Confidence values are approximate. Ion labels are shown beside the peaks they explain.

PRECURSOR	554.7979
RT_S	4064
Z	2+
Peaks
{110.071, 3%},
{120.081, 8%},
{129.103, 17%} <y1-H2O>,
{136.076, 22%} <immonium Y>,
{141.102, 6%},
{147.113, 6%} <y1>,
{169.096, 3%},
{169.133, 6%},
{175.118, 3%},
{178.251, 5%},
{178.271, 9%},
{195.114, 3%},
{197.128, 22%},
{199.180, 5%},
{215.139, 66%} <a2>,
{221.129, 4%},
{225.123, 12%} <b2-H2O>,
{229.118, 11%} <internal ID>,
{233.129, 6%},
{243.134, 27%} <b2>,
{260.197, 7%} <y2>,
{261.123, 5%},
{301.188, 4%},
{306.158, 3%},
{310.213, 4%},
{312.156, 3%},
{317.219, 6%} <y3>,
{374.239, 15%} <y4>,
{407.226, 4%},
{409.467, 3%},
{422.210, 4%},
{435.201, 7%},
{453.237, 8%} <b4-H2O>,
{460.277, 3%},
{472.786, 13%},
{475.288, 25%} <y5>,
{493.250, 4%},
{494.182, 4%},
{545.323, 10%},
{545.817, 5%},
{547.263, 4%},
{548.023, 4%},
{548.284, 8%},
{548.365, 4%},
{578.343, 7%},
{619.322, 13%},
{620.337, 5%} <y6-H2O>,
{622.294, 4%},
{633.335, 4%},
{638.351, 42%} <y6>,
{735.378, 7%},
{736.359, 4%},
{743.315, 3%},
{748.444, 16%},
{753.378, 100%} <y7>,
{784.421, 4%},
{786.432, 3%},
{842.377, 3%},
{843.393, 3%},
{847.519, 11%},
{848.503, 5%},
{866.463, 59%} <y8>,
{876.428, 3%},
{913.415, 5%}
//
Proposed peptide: ELIDYTGGLK
Estimated probability: 0.99
Elemental formula: C50H81N11O17; Theoretical neutral mass: 1107.5812 Da; Error: +0.1 ppm; Intensity explained: 61%; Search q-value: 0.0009; Observed mass: 1107.581 Da

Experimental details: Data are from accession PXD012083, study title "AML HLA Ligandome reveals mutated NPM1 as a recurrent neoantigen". Sample organism: Homo sapiens. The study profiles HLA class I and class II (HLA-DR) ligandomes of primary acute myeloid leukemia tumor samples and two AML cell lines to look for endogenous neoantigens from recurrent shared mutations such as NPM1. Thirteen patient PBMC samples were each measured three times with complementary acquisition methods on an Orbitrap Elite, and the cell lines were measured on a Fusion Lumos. Conditions of this sample: clinical group: acute myeloid leukemia; extract: HLA-bound peptides (immunoprecipitation). The workflow contained no protease digestion step. Ions fragmented via HCD.